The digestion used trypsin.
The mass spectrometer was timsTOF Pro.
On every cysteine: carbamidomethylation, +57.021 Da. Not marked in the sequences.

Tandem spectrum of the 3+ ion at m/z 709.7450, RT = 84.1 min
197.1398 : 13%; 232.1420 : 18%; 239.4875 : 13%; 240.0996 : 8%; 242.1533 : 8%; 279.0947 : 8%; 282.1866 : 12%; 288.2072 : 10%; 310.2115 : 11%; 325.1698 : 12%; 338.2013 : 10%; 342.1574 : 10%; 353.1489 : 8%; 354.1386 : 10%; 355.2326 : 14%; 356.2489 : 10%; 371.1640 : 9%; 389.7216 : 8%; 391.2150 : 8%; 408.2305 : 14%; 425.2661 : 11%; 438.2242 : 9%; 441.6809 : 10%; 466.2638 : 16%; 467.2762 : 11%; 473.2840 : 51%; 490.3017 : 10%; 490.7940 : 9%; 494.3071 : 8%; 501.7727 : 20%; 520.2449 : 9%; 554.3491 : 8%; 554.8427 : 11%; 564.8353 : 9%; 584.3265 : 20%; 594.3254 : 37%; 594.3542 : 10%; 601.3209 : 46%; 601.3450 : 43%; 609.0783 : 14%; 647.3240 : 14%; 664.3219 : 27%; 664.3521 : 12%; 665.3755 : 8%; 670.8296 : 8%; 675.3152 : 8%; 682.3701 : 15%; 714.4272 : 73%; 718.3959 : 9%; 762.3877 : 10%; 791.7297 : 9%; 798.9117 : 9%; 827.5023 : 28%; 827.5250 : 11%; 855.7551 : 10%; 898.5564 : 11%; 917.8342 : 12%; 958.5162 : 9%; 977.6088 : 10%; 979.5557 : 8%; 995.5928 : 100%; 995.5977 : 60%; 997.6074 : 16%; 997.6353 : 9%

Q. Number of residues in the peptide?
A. Its length is 19 residues.

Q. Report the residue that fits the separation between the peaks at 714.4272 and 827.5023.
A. The observed gap, 113.0751, agrees with the residue mass of leucine or isoleucine (L/I), 113.0841.

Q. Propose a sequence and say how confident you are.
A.
#1 (pyro)-QIIQQNPTLLPALLQQLGR, 99%

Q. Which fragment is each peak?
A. 232.1420 y2 | 473.2840 y4 | 601.3450 y5 | 714.4272 y6 | 827.5023 y7 | 898.5564 y8 | 995.5977 y9 | 554.8427 y10 2+ | 338.2013 b3 | 466.2638 b4 | 594.3254 b5 | 584.3265 y5-NH3 | 310.2115 a3 | 355.2326 internal IIQ

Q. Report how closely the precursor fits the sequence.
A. Error -3.8 ppm vs. calculated m/z 709.7477.

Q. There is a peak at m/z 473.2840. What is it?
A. The peak at m/z 473.2840 is the ion y4, which here means the last 4 residues (QLGR), charge 1+.

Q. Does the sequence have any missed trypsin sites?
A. Missed cleavages: none.

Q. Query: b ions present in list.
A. b3, b4 and b5.